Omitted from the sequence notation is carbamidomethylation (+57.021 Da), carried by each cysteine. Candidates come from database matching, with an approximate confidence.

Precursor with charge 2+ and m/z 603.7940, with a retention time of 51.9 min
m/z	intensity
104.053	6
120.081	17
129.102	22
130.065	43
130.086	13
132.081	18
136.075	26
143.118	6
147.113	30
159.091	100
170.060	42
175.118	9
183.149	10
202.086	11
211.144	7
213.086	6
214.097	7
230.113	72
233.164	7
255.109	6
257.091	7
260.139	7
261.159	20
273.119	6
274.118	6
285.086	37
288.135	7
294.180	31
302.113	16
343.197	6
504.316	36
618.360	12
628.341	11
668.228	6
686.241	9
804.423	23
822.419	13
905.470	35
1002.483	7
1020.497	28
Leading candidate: WDTGENPIFK, firm
Formula: C56H79N13O17
Mass error: +1.5 ppm
Intensity explained: 55%
Bond coverage: 7 of 9
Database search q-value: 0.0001
Explained peaks:
104.053	6	unknown
120.081	17	imm F
129.102	22	y1-H2O
130.065	43	unknown
130.086	13	y1-NH3
132.081	18	unknown
136.075	26	unknown
143.118	6	unknown
147.113	30	y1
159.091	100	imm W
170.060	42	unknown
175.118	9	unknown
183.149	10	int PI-CO
202.086	11	unknown
211.144	7	int PI
213.086	6	unknown
214.097	7	unknown
230.113	72	unknown
233.164	7	int IF-CO
255.109	6	unknown
257.091	7	unknown
260.139	7	unknown
261.159	20	int IF
273.119	6	unknown
274.118	6	a2
285.086	37	unknown
288.135	7	unknown
294.180	31	y2
302.113	16	b2
343.197	6	unknown
504.316	36	y4
618.360	12	y5
628.341	11	unknown
668.228	6	unknown
686.241	9	b6-NH3
804.423	23	y7
822.419	13	unknown
905.470	35	y8
1002.483	7	y9-H2O
1020.497	28	y9

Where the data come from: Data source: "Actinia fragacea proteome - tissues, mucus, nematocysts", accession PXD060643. The sample was sourced from Actinia fragacea. The proteins had been digested by trypsin. Spectrometer: Q Exactive HF.